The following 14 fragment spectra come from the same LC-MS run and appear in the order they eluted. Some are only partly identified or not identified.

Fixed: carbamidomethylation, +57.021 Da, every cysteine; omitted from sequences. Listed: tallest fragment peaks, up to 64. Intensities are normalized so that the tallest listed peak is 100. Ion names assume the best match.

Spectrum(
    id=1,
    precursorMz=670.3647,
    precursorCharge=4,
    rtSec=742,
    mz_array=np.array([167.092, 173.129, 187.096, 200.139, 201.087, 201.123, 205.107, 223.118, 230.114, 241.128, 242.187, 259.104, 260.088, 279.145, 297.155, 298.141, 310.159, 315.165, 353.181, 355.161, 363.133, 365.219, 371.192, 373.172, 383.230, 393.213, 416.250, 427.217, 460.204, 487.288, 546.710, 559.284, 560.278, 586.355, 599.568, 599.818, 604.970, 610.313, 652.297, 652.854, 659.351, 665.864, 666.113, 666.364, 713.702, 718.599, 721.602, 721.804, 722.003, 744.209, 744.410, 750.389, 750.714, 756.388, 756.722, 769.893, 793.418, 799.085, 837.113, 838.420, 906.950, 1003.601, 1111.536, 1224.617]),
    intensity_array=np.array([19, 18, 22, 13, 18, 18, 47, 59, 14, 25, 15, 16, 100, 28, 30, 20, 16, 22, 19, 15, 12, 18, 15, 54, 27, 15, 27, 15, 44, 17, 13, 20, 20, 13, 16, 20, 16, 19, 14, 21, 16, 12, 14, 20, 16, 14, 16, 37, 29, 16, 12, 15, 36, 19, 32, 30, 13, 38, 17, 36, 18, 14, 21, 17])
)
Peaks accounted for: {"1111.536": "y10+", "1224.617": "y11+", "769.893": "y14++", "838.420": "y15++", "559.284": "y15+++", "906.950": "y16++", "604.970": "y16+++", "713.702": "y19+++", "756.388": "y20+++", "799.085": "y21+++", "599.568": "y21++++", "1003.601": "b9+", "201.087": "y2-H2O+", "665.864": "prec-H2O++++", "666.113": "prec-NH3++++", "599.818": "y21++++ 13C", "666.364": "prec-NH3++++ 13C", "756.722": "y20+++ 13C"}
Best hit: GLIKQVVQHHSQVIYTRATKGDEA (confidence 0.90)
Formula: C117H192N36O36
Bonds covered: 8 of 23
Precursor neutral mass: 2677.430 Da
Order taken from the database: G1-I3, V6-Q8, S11-V13, Y15-A24

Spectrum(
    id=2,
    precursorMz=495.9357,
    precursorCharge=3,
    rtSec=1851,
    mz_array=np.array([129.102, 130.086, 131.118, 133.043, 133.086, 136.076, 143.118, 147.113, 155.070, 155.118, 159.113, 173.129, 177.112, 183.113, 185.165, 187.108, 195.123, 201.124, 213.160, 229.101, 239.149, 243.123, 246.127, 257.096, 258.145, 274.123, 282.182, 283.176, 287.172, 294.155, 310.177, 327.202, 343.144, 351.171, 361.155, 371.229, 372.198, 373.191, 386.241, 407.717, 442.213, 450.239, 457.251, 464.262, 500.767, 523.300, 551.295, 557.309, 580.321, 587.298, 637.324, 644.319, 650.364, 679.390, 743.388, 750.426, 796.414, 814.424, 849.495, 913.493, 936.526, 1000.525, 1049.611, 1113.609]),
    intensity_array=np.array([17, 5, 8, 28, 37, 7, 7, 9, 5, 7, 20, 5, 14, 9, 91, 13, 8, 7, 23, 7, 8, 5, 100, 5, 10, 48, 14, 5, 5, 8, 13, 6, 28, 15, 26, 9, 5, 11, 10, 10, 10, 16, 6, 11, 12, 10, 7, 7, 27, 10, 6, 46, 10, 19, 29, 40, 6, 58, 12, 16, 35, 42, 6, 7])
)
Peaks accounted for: {"147.113": "y1+", "351.171": "y3+", "450.239": "y4+", "587.298": "y5+", "294.155": "y5++", "644.319": "y6+", "743.388": "y7+", "372.198": "y7++", "814.424": "y8+", "407.717": "y8++", "913.493": "y9+", "457.251": "y9++", "1000.525": "y10+", "500.767": "y10++", "1113.609": "y11+", "557.309": "y11++", "637.324": "y12++", "213.160": "b2+", "373.191": "b3+", "129.102": "y1-H2O+", "130.086": "y1-NH3+", "287.172": "y3-CH4SO+", "386.241": "y4-CH4SO+", "523.300": "y5-CH4SO+", "580.321": "y6-CH4SO+", "679.390": "y7-CH4SO+", "750.426": "y8-CH4SO+", "849.495": "y9-CH4SO+", "936.526": "y10-CH4SO+", "1049.611": "y11-CH4SO+", "185.165": "a2+", "258.145": "internal SVA", "327.202": "internal VAVG", "343.144": "internal CLS-H2O", "361.155": "internal CLS", "371.229": "internal LSVA", "133.043": "Imm-C(cam)"}
Best hit: VLCLSVAVGHVGM(ox)K (confidence 0.99)
Formula: C64H112N18O18S2
Bonds covered: 11 of 13
Precursor neutral mass: 1484.785 Da
Order taken from the database: V1-L2, G12-M13

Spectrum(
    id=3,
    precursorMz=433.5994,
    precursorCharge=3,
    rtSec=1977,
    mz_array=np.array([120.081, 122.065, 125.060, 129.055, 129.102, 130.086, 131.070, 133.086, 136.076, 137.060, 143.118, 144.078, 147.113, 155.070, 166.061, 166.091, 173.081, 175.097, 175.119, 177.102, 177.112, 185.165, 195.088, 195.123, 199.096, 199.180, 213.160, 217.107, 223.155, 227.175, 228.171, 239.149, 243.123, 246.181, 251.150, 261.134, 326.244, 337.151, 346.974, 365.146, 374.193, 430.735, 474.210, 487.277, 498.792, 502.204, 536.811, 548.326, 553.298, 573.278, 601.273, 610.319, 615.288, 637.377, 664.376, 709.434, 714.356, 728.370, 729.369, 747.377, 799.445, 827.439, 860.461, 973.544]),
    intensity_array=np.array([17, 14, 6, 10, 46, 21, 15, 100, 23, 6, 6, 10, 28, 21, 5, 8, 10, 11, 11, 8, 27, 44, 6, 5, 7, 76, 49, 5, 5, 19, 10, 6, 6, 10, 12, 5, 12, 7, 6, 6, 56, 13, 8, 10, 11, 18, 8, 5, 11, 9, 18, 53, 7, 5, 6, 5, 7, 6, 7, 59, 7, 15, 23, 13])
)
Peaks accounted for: {"147.113": "y1+", "246.181": "y2+", "553.298": "y5+", "610.319": "y6+", "747.377": "y7+", "374.193": "y7++", "860.461": "y8+", "430.735": "y8++", "973.544": "y9+", "487.277": "y9++", "536.811": "y10++", "227.175": "b2+", "326.244": "b3+", "129.102": "y1-H2O+", "130.086": "y1-NH3+", "228.171": "y2-H2O+", "729.369": "y7-H2O+", "199.180": "a2+", "185.165": "internal LV-CO", "195.088": "internal HG", "213.160": "internal LV", "223.155": "internal IH-CO", "251.150": "internal IH", "365.146": "internal GSGY", "136.076": "Imm-Y"}
Best hit: LLVLIHGSGYVK (confidence 0.99)
Formula: C62H103N15O15
Bonds covered: 8 of 11
Precursor neutral mass: 1297.776 Da
Order taken from the database: S8-Y10

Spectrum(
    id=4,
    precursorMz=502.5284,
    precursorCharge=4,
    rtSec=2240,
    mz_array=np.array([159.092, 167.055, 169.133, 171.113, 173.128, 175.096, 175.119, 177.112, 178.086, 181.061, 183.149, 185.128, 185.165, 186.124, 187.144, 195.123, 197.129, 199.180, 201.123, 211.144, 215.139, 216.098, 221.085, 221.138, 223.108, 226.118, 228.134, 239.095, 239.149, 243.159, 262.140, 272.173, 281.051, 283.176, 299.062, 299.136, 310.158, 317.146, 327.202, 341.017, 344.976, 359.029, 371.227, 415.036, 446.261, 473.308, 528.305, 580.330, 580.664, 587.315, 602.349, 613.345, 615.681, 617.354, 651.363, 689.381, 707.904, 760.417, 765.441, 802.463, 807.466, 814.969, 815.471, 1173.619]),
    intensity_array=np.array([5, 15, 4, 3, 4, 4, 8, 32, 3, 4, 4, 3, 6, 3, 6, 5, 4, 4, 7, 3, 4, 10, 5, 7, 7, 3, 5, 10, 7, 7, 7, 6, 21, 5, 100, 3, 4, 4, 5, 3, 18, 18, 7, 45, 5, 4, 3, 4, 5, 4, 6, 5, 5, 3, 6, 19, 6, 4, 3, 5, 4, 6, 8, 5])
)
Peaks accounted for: {"262.140": "y2+", "446.261": "y4+", "602.349": "y6+", "689.381": "y7+", "802.463": "y8+", "1173.619": "y11+", "587.315": "y11++", "651.363": "y12++", "707.904": "y13++", "814.969": "y15++", "528.305": "y5-NH3+", "223.108": "a2+", "815.471": "y15++ 13C"}
Best hit: YSQTIIKSFHISGVALDK (confidence 0.90)
Formula: C92H147N23O27
Bonds covered: 9 of 17
Precursor neutral mass: 2006.084 Da
Order taken from the database: Y1-Q3, T4-I5, S8-H10, G13-V14, A15-L16, D17-K18

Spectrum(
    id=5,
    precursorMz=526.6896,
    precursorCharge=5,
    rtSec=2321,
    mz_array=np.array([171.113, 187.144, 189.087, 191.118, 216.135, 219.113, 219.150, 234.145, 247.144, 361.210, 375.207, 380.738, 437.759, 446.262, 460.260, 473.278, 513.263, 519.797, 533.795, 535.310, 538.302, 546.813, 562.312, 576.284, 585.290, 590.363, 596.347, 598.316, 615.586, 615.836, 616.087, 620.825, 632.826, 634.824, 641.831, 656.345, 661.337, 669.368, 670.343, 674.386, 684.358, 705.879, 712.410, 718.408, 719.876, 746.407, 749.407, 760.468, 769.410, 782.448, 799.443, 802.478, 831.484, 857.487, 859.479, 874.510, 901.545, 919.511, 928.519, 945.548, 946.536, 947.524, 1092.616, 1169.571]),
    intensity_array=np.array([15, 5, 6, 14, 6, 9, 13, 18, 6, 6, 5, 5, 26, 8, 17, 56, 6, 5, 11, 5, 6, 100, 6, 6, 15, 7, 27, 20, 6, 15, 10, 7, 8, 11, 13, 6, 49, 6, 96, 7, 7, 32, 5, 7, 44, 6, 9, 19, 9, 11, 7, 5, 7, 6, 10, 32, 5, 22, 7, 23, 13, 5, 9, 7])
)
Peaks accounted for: {"234.145": "y2+", "590.363": "y5+", "760.468": "y7+", "380.738": "y7++", "874.510": "y8+", "437.759": "y8++", "945.548": "y9+", "473.278": "y9++", "1092.616": "y10+", "546.813": "y10++", "596.347": "y11++", "674.386": "y13++", "171.113": "b2+", "513.263": "b5+", "669.368": "b6+", "782.448": "b7+", "919.511": "b8+", "460.260": "b8++", "533.795": "b9++", "598.316": "b10++", "641.831": "b11++", "670.343": "b12++", "719.876": "b13++", "769.410": "b14++", "216.135": "y2-H2O+", "857.487": "y8-NH3+", "928.519": "y9-NH3+", "538.302": "y10-NH3++", "632.826": "b11-H2O++", "661.337": "b12-H2O++", "191.118": "internal FA-CO", "219.113": "internal FA", "219.150": "internal VF-CO", "247.144": "internal VF", "535.310": "internal QRLH"}
Best hit: AVVDQRLHFESGVVFANGIRSISK (confidence 0.99)
Formula: C117H189N35O34
Bonds covered: 16 of 23
Precursor neutral mass: 2628.412 Da
Order taken from the database: A1-V2, V3-Q5, G18-I19, R20-I22, S23-K24

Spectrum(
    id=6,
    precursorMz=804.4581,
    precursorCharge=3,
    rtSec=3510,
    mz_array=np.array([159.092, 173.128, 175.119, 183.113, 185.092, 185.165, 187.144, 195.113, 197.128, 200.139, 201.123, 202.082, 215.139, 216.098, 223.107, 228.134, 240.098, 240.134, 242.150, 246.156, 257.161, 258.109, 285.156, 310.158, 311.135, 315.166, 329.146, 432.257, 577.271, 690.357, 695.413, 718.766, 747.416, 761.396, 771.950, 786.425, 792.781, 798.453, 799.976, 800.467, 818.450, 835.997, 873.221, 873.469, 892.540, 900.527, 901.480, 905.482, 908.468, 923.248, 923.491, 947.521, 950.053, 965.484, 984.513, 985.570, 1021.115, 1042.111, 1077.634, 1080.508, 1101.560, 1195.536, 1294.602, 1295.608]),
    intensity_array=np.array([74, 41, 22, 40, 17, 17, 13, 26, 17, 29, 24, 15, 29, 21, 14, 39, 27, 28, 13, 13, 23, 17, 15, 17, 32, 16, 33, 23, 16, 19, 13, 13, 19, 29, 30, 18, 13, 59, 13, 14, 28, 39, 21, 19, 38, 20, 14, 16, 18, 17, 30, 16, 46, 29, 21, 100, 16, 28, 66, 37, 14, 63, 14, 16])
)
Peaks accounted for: {"175.119": "y1+", "432.257": "y4+", "771.950": "y15++", "835.997": "y16++", "892.540": "y17++", "950.053": "y18++", "985.570": "y19++", "1042.111": "y20++", "1077.634": "y21++", "258.109": "b2+", "329.146": "b3+", "240.098": "b2-H2O+", "311.135": "b3-H2O+", "798.453": "prec-H2O+++"}
Best hit: EQAIADIKSGVVRILVATDVASR (confidence 0.90)
Formula: C104H183N31O34
Bonds covered: 9 of 22
Precursor neutral mass: 2410.352 Da
Order taken from the database: E1-Q2, S9-D19, V20-S22

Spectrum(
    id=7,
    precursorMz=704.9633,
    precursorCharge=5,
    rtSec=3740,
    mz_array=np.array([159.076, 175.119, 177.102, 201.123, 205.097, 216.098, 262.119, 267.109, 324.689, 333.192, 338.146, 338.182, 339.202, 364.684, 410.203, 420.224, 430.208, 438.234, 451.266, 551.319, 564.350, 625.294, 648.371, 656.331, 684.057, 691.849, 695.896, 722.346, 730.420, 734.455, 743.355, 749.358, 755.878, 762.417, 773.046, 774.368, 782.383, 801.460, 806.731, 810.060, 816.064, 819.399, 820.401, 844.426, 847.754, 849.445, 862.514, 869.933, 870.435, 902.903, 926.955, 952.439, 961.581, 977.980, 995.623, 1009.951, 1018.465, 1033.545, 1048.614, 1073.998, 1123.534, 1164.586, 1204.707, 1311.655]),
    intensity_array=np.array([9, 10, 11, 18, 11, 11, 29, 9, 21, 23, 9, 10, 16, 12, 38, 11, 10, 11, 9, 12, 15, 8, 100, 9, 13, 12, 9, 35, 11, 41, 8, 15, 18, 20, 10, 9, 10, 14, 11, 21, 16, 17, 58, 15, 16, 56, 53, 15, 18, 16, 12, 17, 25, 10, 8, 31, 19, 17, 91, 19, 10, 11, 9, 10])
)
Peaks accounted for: {"438.234": "y3+", "551.319": "y4+", "648.371": "y5+", "324.689": "y5++", "762.417": "y6+", "849.445": "y7+", "1311.655": "y23++", "902.903": "b16++", "952.439": "b17++", "1009.951": "b18++", "1073.998": "b19++", "1123.534": "b20++", "749.358": "b20+++", "782.383": "b21+++", "816.064": "b22+++", "420.224": "y3-H2O+", "159.076": "a2+", "339.202": "internal PLQ"}
Best hit: ADVDLTKRAGECTEEEVDKVVTIISNPLQYK (confidence 0.90)
Formula: C151H250N40O54S
Bonds covered: 13 of 30
Precursor neutral mass: 3519.780 Da
Order taken from the database: A1-R8, A9-E16, Q29-K31
Probably mixed in: GFGVSVQGIIIYR (2+, m/z 704.90): y1+ 175.119, b2+ 205.097, b3+ 262.119, y2+ 338.182, y3+ 451.266, y4+ 564.350, y6+ 734.455, y7+ 862.514, y8+ 961.581, y9+ 1048.614, y11+ 1204.707

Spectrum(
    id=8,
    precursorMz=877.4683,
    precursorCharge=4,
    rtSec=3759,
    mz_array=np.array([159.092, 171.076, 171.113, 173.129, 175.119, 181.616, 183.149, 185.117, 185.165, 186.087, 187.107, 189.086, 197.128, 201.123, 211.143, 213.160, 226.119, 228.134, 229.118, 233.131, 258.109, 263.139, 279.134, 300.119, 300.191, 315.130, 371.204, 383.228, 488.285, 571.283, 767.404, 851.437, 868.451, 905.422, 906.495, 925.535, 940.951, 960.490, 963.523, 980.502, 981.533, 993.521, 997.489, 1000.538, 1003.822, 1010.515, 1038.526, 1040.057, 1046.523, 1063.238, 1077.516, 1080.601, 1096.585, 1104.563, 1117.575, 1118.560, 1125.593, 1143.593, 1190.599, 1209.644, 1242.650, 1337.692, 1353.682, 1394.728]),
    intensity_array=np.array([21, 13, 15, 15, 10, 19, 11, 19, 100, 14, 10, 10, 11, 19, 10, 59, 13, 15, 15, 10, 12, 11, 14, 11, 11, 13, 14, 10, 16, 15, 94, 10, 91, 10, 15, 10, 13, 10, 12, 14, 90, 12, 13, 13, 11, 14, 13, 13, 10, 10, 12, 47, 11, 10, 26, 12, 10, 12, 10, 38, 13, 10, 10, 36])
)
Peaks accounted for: {"371.204": "y3+", "571.283": "y5+", "767.404": "y7+", "868.451": "y8+", "981.533": "y9+", "1080.601": "y10+", "1209.644": "y11+", "1337.692": "y12+", "1394.728": "y13+", "213.160": "b2+", "300.191": "b3+", "1242.650": "b12+", "963.523": "y9-H2O+", "383.228": "b4-H2O+", "185.165": "a2+", "171.076": "internal ST-H2O", "171.113": "internal LG", "173.129": "internal LS-CO", "186.087": "internal GQ", "189.086": "internal ST", "197.128": "internal PV", "201.123": "internal LS", "229.118": "internal EV", "258.109": "internal QE", "315.130": "internal GQE"}
Best hit: VLSTEPTADSIKLVLESESLGQEVITPVAESHK (confidence 0.90)
Formula: C153H256N38O55
Bonds covered: 12 of 32
Precursor neutral mass: 3505.844 Da
Order taken from the database: V1-L2, T4-K12, L13-L20, P27-V28, A29-E30, S31-K33

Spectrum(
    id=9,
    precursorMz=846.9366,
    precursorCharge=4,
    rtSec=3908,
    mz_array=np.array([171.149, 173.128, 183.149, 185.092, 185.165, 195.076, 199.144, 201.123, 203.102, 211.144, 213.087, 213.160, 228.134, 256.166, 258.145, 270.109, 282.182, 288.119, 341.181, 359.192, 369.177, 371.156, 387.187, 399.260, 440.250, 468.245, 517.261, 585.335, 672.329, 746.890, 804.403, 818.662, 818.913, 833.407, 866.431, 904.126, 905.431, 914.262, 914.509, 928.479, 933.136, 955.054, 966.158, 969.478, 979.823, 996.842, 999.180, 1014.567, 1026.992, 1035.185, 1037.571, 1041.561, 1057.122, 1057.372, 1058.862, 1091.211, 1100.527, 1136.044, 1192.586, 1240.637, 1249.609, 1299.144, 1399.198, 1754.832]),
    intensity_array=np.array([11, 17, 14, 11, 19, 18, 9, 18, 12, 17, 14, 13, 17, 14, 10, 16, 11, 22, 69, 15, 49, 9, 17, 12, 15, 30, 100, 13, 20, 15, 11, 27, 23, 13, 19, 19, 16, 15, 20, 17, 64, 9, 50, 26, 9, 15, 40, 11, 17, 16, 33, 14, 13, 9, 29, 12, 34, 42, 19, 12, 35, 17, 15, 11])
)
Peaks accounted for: {"672.329": "y6+", "928.479": "y8+", "1041.561": "y9+", "585.335": "y10++", "996.842": "y26+++", "1035.185": "y27+++", "1058.862": "y28+++", "1091.211": "y29+++", "818.662": "y29++++", "211.144": "b2+", "282.182": "b3+", "183.149": "a2+", "818.913": "y29++++ 13C"}
Best hit: IPADGSLFGRYEQTASFFIDKLQKPDDVAR (confidence 0.90)
Formula: C153H234N40O47
Bonds covered: 8 of 29
Precursor neutral mass: 3383.717 Da
Order taken from the database: G5-D20, Q23-K24, P25-R30

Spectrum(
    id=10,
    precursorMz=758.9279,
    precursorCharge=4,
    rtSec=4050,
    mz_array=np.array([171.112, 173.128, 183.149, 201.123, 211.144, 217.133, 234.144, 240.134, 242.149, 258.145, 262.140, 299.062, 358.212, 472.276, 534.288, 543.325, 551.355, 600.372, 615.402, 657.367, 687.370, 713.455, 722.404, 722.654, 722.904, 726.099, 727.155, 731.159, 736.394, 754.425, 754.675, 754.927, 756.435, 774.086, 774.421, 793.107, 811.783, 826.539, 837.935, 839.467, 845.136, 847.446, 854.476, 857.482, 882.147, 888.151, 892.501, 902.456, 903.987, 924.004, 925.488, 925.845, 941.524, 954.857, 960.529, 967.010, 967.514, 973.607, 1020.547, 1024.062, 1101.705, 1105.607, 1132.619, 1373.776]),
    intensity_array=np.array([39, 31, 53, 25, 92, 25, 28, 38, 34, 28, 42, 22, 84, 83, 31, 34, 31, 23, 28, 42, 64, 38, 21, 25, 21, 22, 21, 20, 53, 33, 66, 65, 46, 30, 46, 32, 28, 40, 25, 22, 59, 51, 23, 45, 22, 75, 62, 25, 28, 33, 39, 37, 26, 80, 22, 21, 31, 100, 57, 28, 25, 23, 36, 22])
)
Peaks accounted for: {"543.325": "y5+", "657.367": "y6+", "756.435": "y7+", "857.482": "y8+", "1020.547": "y9+", "242.149": "b3+", "1373.776": "b14+", "839.467": "y8-H2O+", "754.425": "prec-H2O++++", "754.675": "prec-NH3++++", "754.927": "prec-NH3++++ 13C"}
Best hit: AAVVNFTSSLAKLAPITGVTAYTVNPGITR (confidence 0.60)
Precursor neutral mass: 3031.682 Da

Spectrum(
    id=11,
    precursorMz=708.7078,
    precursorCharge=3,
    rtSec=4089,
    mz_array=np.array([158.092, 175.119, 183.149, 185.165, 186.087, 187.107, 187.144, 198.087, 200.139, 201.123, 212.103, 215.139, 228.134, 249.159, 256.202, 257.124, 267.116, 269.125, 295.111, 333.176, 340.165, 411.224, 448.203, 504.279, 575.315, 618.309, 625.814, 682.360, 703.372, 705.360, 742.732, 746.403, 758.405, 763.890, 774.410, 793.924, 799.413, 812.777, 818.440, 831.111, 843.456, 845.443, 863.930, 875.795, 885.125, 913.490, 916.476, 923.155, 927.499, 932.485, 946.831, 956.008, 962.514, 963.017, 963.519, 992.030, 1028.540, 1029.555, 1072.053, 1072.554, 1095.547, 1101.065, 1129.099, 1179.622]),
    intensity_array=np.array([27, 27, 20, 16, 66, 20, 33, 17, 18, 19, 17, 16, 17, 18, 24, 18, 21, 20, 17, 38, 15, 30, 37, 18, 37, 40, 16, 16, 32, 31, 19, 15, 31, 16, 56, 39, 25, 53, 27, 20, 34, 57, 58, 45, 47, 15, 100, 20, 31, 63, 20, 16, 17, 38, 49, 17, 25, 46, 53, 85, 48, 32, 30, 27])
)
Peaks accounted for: {"411.224": "y3+", "758.405": "y6+", "845.443": "y7+", "916.476": "y8+", "1029.555": "y9+", "705.360": "b7+", "818.440": "b8+", "932.485": "b9+", "1095.547": "b10+", "228.134": "b5-H2O++", "504.279": "internal INYL"}
Best hit: KTGSVTMINYLASSFLYTK (confidence 0.90)
Formula: C97H154N22O29S
Bonds covered: 8 of 18
Precursor neutral mass: 2123.102 Da
Order taken from the database: K1-M7, S14-L16, Y17-K19

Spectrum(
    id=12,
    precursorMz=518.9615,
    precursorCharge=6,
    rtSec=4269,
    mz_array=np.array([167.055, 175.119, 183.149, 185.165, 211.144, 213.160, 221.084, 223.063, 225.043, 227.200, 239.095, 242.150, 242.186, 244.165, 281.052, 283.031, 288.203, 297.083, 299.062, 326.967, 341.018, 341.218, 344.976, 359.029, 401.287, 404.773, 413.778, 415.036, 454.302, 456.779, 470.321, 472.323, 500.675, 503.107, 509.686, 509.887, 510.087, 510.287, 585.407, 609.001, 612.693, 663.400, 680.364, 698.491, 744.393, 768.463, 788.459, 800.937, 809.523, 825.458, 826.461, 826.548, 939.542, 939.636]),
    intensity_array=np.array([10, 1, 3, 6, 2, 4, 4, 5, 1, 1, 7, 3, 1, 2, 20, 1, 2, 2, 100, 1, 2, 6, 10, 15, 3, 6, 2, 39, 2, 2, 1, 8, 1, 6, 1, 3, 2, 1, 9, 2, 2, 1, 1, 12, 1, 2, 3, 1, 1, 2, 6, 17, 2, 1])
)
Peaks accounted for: {"244.165": "y2+", "744.393": "y13++", "800.937": "y14++", "242.186": "b2+"}
Best hit: KLDDKNLLVEVQLLESKTYHALSNLPK (confidence 0.60)
Precursor neutral mass: 3107.725 Da
Probably mixed in: VLQLLAILR (2+, m/z 519.86): y1+ 175.119, b2+ 213.160, y2+ 288.203, b3+ 341.218, y3+ 401.287, b4+ 454.302, y4+ 472.323, y5+ 585.407, y6+ 698.491, y7+ 826.548, y8+ 939.636

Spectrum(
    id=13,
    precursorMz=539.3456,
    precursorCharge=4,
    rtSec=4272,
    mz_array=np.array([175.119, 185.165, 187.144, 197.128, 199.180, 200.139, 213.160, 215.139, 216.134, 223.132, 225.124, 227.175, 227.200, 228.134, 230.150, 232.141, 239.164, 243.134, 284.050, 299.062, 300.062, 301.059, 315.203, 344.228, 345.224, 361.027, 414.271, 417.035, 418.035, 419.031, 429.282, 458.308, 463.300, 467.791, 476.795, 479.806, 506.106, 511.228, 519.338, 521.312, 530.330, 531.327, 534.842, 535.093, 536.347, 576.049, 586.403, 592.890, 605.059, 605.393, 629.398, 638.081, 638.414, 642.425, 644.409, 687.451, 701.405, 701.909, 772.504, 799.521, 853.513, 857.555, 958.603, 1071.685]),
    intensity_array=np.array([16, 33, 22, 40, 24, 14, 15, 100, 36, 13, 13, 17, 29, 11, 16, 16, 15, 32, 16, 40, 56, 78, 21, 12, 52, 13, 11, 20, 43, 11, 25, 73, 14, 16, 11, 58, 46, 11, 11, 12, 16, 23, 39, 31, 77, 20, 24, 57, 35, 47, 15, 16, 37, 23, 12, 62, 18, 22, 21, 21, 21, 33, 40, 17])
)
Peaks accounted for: {"175.119": "y1+", "232.141": "y2+", "345.224": "y3+", "458.308": "y4+", "586.403": "y5+", "687.451": "y6+", "344.228": "y6++", "857.555": "y8+", "429.282": "y8++", "958.603": "y9+", "479.806": "y9++", "1071.685": "y10+", "536.347": "y10++", "592.890": "y11++", "642.425": "y12++", "799.521": "y15++", "576.049": "y16+++", "605.059": "y17+++", "638.081": "y18+++", "243.134": "b2+", "225.124": "b2-H2O+", "853.513": "b8-H2O+", "476.795": "b9-H2O++", "215.139": "a2+", "534.842": "prec-H2O++++", "535.093": "prec-NH3++++", "185.165": "internal LV-CO", "199.180": "internal IL-CO", "213.160": "internal LV", "216.134": "internal SK", "227.175": "internal IL", "230.150": "internal TK", "315.203": "internal VSK", "414.271": "internal VSKV", "605.393": "y17+++ 13C"}
Best hit: ELVSKVSKVILTGITKIIGR (confidence 0.99)
Formula: C98H180N26O27
Bonds covered: 15 of 19
Precursor neutral mass: 2153.353 Da
Order taken from the database: E1-L2, V6-K8, G13-I14

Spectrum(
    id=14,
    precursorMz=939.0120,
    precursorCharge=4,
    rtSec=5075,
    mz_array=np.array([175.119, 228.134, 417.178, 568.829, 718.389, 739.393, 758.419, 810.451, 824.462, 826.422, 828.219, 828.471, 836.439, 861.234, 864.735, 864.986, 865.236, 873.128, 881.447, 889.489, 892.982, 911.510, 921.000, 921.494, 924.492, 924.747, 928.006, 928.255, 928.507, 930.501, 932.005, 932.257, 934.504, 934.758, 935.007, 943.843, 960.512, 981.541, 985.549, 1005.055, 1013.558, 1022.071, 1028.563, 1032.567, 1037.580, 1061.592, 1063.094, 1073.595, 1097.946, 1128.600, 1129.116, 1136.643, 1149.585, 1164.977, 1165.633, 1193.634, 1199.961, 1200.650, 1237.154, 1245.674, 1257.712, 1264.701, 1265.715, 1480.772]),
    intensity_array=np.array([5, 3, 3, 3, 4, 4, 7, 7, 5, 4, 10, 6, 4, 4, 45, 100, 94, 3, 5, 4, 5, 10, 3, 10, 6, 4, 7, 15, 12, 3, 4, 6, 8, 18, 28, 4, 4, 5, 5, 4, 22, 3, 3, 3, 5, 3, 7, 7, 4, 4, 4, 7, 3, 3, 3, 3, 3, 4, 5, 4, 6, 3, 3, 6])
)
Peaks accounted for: {"175.119": "y1+", "1022.071": "y19++", "758.419": "y21+++", "873.128": "y24+++", "943.843": "y26+++", "981.541": "y27+++", "864.735": "y31++++", "924.492": "b8+", "1037.580": "b9+", "1136.643": "b10+", "568.829": "b10++", "1264.701": "b11+", "1480.772": "b13+", "1193.634": "b33+++", "836.439": "y15-NH3++", "892.982": "y16-NH3++", "1013.558": "y19-NH3++", "1063.094": "y20-NH3++", "1128.600": "y21-NH3++", "934.504": "prec-H2O++++", "934.758": "prec-NH3++++", "228.134": "internal VGA", "417.178": "internal EMVG", "864.986": "y31++++ 13C", "865.236": "y31++++ 13C2", "935.007": "prec-NH3++++ 13C", "1265.715": "b11+ 13C"}
Best hit: (pyro)-QADFPLRILVQSEMVGAIIGRQGSTIRTITQQSR (confidence 0.90)
Formula: C162H274N50O50S
Bonds covered: 9 of 33
Precursor neutral mass: 3752.019 Da
Order taken from the database: Q1-D3, F4-R7, S12-E13, M14-V15, G16-S33

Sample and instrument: The sample is from Drosophila melanogaster. TurboID proximity labeling in Drosophila ovaries was used to map the proximal proteome of the piRNA biogenesis endoribonuclease Zucchini (Zuc). Biotinylated peptides from ovaries expressing Zuc-TurboID were compared with a control TurboID construct, here a nuclear export signal (NES) TurboID. Conditions of this sample: material: ovary; genotype: transgenic Zucchini-TurboID; treatment: bait: Zucchini-TurboID; extract: streptavidin-enriched biotinylated peptides. Peptides were produced with trypsin as the protease. Instrument: Orbitrap Eclipse; fragmentation: HCD.